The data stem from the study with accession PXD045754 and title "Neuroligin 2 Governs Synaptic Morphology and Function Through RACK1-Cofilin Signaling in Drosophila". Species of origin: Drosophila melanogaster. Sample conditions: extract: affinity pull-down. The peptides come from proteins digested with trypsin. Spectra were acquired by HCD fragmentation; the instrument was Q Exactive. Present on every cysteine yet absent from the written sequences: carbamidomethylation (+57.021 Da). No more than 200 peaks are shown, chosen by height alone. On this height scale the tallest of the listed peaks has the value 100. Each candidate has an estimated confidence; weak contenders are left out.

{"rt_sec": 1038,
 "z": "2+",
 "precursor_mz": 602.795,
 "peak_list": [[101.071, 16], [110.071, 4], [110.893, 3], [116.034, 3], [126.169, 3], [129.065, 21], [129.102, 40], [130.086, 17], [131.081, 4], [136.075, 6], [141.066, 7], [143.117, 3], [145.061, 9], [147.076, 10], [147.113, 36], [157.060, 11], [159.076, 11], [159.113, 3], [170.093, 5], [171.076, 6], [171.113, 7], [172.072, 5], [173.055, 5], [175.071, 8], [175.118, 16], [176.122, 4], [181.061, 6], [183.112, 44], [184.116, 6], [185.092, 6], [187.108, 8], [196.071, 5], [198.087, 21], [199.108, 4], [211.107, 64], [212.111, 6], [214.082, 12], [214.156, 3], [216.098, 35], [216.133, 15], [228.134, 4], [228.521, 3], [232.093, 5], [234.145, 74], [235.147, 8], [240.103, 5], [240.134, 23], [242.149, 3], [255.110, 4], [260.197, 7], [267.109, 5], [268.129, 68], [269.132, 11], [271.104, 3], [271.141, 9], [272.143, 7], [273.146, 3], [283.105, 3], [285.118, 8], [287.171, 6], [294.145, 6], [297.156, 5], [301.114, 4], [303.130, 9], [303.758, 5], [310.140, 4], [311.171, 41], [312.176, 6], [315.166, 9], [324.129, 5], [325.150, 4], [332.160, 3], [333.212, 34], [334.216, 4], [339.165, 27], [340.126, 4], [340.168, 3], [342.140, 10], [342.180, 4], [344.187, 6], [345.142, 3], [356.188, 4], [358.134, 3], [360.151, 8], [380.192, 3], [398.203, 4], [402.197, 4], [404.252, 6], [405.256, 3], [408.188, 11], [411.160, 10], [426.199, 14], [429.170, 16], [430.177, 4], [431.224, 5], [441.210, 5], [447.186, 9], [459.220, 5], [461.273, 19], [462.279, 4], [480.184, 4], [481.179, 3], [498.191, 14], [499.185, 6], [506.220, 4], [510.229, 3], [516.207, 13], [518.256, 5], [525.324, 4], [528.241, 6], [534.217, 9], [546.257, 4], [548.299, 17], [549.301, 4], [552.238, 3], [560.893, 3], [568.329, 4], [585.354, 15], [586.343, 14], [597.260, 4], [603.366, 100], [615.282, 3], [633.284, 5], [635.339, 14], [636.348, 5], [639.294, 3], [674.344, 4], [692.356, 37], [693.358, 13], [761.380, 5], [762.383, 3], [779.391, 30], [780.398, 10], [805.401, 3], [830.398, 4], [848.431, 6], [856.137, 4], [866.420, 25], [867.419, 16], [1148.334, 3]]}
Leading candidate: [-17.0265]-QVGASSGSSGAVSK [0.99]
Modified residues: cyclisation to pyroglutamate on the N-terminus; Backbone bonds with an ion: 12 of 13; Source protein: Heat shock protein 23 (Hsp23, P02516); Species: Drosophila melanogaster
Labelled peaks: 147.113 (y1 +K) | 234.145 (y2 +S) | 333.212 (y3 +V) | 404.252 (y4 +A) | 461.273 (y5 +G) | 548.299 (y6 +S) | 635.339 (y7 +S) | 692.356 (y8 +G) | 779.391 (y9 +S) | 866.420 (y10 +S) | 211.107 (b2 +[-17.0265]-QV) | 268.129 (b3 +G) | 339.165 (b4 +A) | 426.199 (b5 +S) | 129.102 (y1-H2O) | 130.086 (y1-NH3) | 216.133 (y2-H2O) | 674.344 (y8-H2O) | 761.380 (y9-H2O) | 408.188 (b5-H2O) | 552.238 (b7-H2O) | 183.112 (a2) | 240.134 (a3) | 311.171 (a4) | 398.203 (a5) | 129.065 (internal-GA) | 131.081 (internal-AS-CO) | 141.066 (internal-AS-H2O) | 143.117 (internal-AV-CO) | 145.061 (internal-SG) | 147.076 (internal-SS-CO) | 157.060 (internal-SS-H2O) | 159.076 (internal-AS) | 159.113 (internal-VS-CO) | 171.113 (internal-AV) | 175.071 (internal-SS) | 187.108 (internal-VS) | 198.087 (internal-GAS-H2O) | 214.082 (internal-SSG-H2O) | 216.098 (internal-GAS) | 228.134 (internal-VGA) | 232.093 (internal-SSG) | 303.130 (internal-GASS) | 315.166 (internal-VGAS) | 101.071 (imm(Q)) | 184.116 (a2 isotope) | 212.111 (b2 isotope) | 235.147 (y2 isotope) | 269.132 (b3 isotope) | 312.176 (a4 isotope) | 334.216 (y3 isotope) | 340.168 (b4 isotope) | 405.256 (y4 isotope) | 462.279 (y5 isotope) | 549.301 (y6 isotope) | 636.348 (y7 isotope) | 693.358 (y8 isotope) | 762.383 (y9-H2O isotope) | 780.398 (y9 isotope) | 867.419 (y10 isotope)